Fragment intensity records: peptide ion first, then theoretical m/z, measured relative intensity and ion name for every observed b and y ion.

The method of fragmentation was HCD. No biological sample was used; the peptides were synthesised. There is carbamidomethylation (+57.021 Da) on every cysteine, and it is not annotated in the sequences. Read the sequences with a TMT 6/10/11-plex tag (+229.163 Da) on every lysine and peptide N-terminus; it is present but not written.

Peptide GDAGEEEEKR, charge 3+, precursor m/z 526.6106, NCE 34
175.119 ... 999 [y1]
266.692 ... 999 [y2(2+)]
287.192 ... 50 [b1]
331.213 ... 400 [y3(2+)]
395.735 ... 569 [y4(2+)]
402.219 ... 509 [b2]
460.256 ... 519 [y5(2+)]
473.256 ... 160 [b3]
530.277 ... 330 [b4]
532.377 ... 70 [y2]
553.288 ... 90 [y7(2+)]
588.807 ... 949 [y8(2+)]
646.320 ... 40 [y9(2+)]
659.320 ... 639 [b5]
702.356 ... 539 [b9(2+)]
788.362 ... 380 [b6]
917.405 ... 240 [b7]
1046.448 ... 300 [b8]

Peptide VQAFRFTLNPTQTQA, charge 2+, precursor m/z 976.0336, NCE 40
218.114 ... 140 [y2]
319.161 ... 120 [y3]
329.239 ... 999 [b1]
457.297 ... 789 [b2]
528.334 ... 759 [b3]
540.314 ... 100 [b7(2+)]
596.856 ... 170 [b8(2+)]
653.877 ... 779 [b9(2+)]
675.403 ... 390 [b4]
702.404 ... 190 [b10(2+)]
752.927 ... 260 [b11(2+)]
816.957 ... 120 [b12(2+)]
831.504 ... 140 [b5]
867.480 ... 110 [b13(2+)]
1306.747 ... 380 [b9]
1504.847 ... 100 [b11]

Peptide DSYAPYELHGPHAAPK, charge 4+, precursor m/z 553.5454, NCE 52
237.168 ... 80 [y2(2+)]
345.197 ... 569 [b1]
376.276 ... 480 [y1]
376.734 ... 40 [y5(2+)]
425.261 ... 10 [y6(2+)]
432.229 ... 999 [b2]
473.328 ... 809 [y2]
522.301 ... 10 [y8(2+)]
544.366 ... 150 [y3]
595.292 ... 509 [b3]
615.403 ... 110 [y4]
653.319 ... 10 [b9(2+)]
666.330 ... 310 [b4]
752.462 ... 20 [y5]
763.382 ... 10 [b5]
926.446 ... 10 [b6]
1055.488 ... 20 [b7]

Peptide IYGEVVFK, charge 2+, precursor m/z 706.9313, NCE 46
343.254 ... 789 [b1]
376.276 ... 500 [y1]
506.318 ... 280 [b2]
523.344 ... 500 [y2]
563.339 ... 290 [b3]
622.413 ... 230 [y3]
692.382 ... 999 [b4]
721.481 ... 80 [y4]
791.450 ... 280 [b5]
850.524 ... 20 [y5]
890.518 ... 90 [b6]
907.545 ... 50 [y6]
1037.587 ... 10 [b7]
1070.608 ... 40 [y7]

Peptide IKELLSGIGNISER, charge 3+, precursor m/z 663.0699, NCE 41
175.119 ... 629 [y1]
304.162 ... 50 [y2]
343.254 ... 180 [b1]
350.760 ... 120 [b2(2+)]
391.194 ... 100 [y3]
415.281 ... 999 [b3(2+)]
471.823 ... 529 [b4(2+)]
504.278 ... 60 [y4]
528.365 ... 280 [b5(2+)]
571.881 ... 210 [b6(2+)]
600.392 ... 529 [b7(2+)]
618.321 ... 50 [y5]
656.934 ... 140 [b8(2+)]
675.342 ... 250 [y6]
685.445 ... 260 [b9(2+)]
700.512 ... 30 [b2]
742.466 ... 270 [b10(2+)]
788.426 ... 50 [y7]
799.008 ... 20 [b11(2+)]
822.978 ... 120 [y13(2+)]
829.555 ... 80 [b3]
845.448 ... 190 [y8]
907.045 ... 70 [b13(2+)]
932.480 ... 360 [y9]
942.639 ... 60 [b4]
1045.564 ... 180 [y10]
1142.755 ... 20 [b6]
1158.648 ... 110 [y11]
1199.776 ... 30 [b7]
1287.690 ... 60 [y12]

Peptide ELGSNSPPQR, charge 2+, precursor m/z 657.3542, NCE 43
175.119 ... 809 [y1]
303.178 ... 40 [y2]
359.213 ... 999 [b1]
472.297 ... 310 [b2]
497.283 ... 809 [y4]
529.318 ... 300 [b3]
584.315 ... 170 [y5]
616.350 ... 320 [b4]
698.358 ... 60 [y6]
730.393 ... 669 [b5]
785.390 ... 90 [y7]
817.425 ... 699 [b6]
842.411 ... 320 [y8]
914.478 ... 20 [b7]
955.496 ... 410 [y9]